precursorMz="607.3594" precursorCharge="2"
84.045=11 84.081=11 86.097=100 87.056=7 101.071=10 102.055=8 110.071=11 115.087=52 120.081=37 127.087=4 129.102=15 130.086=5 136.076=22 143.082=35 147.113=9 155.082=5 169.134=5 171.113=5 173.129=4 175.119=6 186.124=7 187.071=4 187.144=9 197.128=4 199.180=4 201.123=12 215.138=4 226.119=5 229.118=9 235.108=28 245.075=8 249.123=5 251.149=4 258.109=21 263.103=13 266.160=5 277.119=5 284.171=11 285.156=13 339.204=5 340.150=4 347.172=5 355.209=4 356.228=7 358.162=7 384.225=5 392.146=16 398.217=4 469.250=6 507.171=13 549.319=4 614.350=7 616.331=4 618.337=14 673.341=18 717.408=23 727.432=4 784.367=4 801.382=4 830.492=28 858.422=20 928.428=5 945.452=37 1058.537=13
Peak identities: L/I immonium 86.10, y(7) 830.49, y(6) 717.41, y(5) 618.34, b(3) 285.16, a(4) 356.23, N immonium 87.06, y(1) 175.12, b(4) 384.23, b(2) 171.11
Candidates, best first: {"LGNVLVC[Carbamidomethyl]VLAR": "85%"}
PTMs: carbamidomethylation on C7 | Molecular formula: C53H96N16O14S | Calculated mass: 1212.7013 Da | Mass error: +2.5 ppm | Cleavages seen: 6 of 10 | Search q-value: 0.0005 | Source protein: Hemoglobin subunit delta (HBD, P02042) | Protein positions: 107-117 | Taxon: Homo sapiens | Neutral mass: 1212.704 Da | Residues whose order the peaks leave open: L1-G2, C7-A10

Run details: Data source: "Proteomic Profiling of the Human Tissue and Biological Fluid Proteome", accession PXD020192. Taxonomy: Homo sapiens. The digest was prepared with trypsin. The instrument was Q Exactive HF, and the fragmentation method was HCD.